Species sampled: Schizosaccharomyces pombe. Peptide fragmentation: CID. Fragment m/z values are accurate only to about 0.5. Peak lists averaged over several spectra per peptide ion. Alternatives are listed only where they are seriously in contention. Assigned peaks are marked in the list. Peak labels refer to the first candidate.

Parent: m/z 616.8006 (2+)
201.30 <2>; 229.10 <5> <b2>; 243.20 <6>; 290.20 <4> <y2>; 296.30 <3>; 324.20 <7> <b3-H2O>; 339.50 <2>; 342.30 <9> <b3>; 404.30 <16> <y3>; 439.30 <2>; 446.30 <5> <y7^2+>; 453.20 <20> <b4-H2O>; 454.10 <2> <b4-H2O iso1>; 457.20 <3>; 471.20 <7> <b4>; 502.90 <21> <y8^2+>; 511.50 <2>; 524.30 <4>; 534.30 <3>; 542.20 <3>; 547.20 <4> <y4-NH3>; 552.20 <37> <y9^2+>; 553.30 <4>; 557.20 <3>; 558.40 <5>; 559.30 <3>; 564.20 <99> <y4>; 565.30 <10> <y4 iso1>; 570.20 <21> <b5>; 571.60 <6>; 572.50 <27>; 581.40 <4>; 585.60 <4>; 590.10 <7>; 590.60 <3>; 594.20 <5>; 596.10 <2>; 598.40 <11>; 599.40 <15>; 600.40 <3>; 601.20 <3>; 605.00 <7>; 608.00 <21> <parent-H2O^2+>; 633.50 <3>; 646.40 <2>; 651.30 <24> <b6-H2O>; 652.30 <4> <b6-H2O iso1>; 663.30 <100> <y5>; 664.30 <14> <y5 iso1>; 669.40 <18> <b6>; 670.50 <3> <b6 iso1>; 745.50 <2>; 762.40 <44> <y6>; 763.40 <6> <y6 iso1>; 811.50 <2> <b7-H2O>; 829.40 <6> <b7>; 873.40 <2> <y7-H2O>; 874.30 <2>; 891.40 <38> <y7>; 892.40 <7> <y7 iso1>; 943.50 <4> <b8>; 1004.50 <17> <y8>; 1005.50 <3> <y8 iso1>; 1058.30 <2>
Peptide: EVIEVVC[+57.0215]NDR (confident, 99%)
Modified residues: carbamidomethylation on C7
Formula: C50H85N15O19S
Monoisotopic mass: 1231.5867 Da
Bonds covered: 8 of 9
Protein's organism: Schizosaccharomyces pombe